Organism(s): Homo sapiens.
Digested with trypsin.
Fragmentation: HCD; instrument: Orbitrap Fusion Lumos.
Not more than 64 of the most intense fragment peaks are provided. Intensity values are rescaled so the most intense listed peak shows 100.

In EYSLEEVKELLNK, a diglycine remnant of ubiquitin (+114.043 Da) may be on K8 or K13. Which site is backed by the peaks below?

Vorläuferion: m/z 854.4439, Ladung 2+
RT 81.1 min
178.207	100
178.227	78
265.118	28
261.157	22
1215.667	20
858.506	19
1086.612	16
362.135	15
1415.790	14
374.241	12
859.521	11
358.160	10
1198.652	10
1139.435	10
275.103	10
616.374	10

Position of the modification: K8. Written out: EYSLEEVK[GG]ELLNK. K8, not K13, is consistent with y(3) at 374.241 and y(5) at 616.374.

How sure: almost certain
Identified fragments: 261.16 = y(2), 265.12 = a(2), 275.10 = b(2)-H2O, 358.16 = int(EEV), 362.14 = b(3)-H2O, 374.24 = y(3), 616.37 = y(5), 858.51 = y(6), 1086.61 = y(8), 1198.65 = y(9)-NH3, 1215.67 = y(9), 1415.79 = y(11)